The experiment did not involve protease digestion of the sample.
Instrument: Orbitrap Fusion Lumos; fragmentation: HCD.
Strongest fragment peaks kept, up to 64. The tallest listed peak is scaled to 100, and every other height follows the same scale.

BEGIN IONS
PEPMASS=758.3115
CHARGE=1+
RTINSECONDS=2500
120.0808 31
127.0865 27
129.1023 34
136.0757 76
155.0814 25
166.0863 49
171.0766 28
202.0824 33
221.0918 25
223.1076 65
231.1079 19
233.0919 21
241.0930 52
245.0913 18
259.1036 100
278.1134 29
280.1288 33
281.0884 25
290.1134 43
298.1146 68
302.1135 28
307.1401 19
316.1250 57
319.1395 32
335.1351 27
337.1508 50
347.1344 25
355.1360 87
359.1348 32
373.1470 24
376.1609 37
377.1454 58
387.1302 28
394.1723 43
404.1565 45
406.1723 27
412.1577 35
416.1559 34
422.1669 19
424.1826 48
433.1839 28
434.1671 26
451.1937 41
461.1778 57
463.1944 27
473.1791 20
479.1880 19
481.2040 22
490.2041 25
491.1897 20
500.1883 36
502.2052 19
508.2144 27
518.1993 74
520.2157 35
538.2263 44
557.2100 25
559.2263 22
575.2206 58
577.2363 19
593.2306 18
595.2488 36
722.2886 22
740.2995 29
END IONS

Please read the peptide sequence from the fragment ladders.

Precursor record: m/z 758.3115 | charge 1+ | neutral mass 757.304 Da.

From a start of water plus a proton (19.018), the y ions read from the C-terminal end:
y1 166.0863: +147.0685 = F
y2 223.1076: +57.0213 = G
y3 280.1288: +57.0212 = G
y4 337.1508: +57.0220 = G
y5 424.1826: +87.0318 = S
y6 481.2040: +57.0214 = G
y7 538.2263: +57.0223 = G
y8 595.2488: +57.0225 = G
End of the y ladder to MH+: 163.06 = Y

b series, read from the N-terminus, starting from a proton (1.007):
b2 221.0918: +220.0845 = a gap, perhaps G + Y
b3 278.1134: +57.0216 = G
b4 335.1351: +57.0217 = G
b5 422.1669: +87.0318 = S
b6 479.1880: +57.0211 = G
b ion 593.2306: +114.0426 = maybe N, or G + G
The last b ion falls 147.07 short of MH+ minus water, which corresponds to F

Peptide matched to the spectrum: YGGGSGGGF, computed mass 757.303 Da.

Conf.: 99%
Peak identities:
immonium F: 120.0808
immonium Y: 136.0757
y1+: 166.0863
int. GGS: 202.0824
b2+: 221.0918
y2+: 223.1076
int. GGGS: 259.1036
b3+: 278.1134
y3+: 280.1288
a4+: 307.1401
y4-H2O+: 319.1395
b4+: 335.1351
y4+: 337.1508
a5+: 394.1723
b5-H2O+: 404.1565
y5-H2O+: 406.1723
b5+: 422.1669
y5+: 424.1826
a6+: 451.1937
b6-H2O+: 461.1778
y6-H2O+: 463.1944
b6+: 479.1880
y6+: 481.2040
b7-H2O+: 518.1993
y7-H2O+: 520.2157
y7+: 538.2263
b8-H2O+: 575.2206
y8-H2O+: 577.2363
b8+: 593.2306
y8+: 595.2488
parent-H2O+: 740.2995